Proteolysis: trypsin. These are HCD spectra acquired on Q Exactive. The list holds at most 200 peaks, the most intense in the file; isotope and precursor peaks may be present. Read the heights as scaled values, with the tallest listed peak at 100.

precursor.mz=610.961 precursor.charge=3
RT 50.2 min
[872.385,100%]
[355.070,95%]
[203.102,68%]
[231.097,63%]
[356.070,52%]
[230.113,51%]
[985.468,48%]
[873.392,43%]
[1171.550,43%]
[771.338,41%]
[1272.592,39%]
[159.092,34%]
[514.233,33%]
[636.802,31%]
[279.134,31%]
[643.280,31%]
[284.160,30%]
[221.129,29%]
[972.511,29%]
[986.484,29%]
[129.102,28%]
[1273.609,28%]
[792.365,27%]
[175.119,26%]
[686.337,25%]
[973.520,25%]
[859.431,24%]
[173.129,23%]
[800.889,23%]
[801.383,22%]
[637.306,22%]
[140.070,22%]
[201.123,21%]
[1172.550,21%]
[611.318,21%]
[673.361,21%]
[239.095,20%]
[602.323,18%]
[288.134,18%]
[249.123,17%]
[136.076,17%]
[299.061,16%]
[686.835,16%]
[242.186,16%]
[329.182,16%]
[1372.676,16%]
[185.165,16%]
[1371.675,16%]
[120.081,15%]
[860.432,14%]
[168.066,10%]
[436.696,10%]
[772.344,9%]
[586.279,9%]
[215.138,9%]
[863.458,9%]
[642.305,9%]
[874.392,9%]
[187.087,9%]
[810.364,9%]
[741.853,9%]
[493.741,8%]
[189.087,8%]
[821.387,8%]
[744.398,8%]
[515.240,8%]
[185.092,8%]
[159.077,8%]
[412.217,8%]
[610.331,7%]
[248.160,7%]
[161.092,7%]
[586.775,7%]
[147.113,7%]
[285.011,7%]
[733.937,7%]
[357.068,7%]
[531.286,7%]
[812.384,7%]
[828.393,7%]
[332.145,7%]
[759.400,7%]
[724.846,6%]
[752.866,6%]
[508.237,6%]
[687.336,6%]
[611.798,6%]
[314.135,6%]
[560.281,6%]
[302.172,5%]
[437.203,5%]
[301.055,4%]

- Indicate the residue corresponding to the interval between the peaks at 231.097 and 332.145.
  The match is threonine (T): gap 101.048, residue mass 101.048.

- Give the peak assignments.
  immonium W: 159.092
VT-CO internal: 173.129
y1: 175.119
VT internal: 201.123
a2: 203.102
LT internal: 215.138
TQ internal: 230.113
b2: 231.097
TW internal: 288.134
b3-H2O: 314.135
TQV internal: 329.182
b3: 332.145
y7(2+): 436.696
y4: 514.233
y4 M+1: 515.240
y9(2+): 586.279
y9(2+) M+1: 586.775
y10(2+): 636.802
y10(2+) M+1: 637.306
b6-H2O: 642.305
y5: 643.280
y11(2+): 686.337
y11(2+) M+1: 686.835
y11(2+) M+2: 687.336
y12-NH3(2+): 741.853
y6: 771.338
y6 M+1: 772.344
y13(2+): 800.889
y13(2+) M+1: 801.383
b7-H2O: 828.393
y7: 872.385
y7 M+1: 873.392
y7 M+2: 874.392
y8: 985.468
y9: 1171.550
y9 M+1: 1172.550
y10: 1272.592
y11: 1371.675
y11 M+1: 1372.676

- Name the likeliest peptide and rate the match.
  TETQVTWLTQESHDR (99%)

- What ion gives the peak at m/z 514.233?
  At m/z 514.233 the ion is y4, which denotes the last 4 residues (SHDR), charge 1+.

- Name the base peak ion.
  m/z 872.385 is y7: the last 7 residues (TQESHDR), charge 1+.

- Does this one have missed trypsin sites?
  The peptide contains none.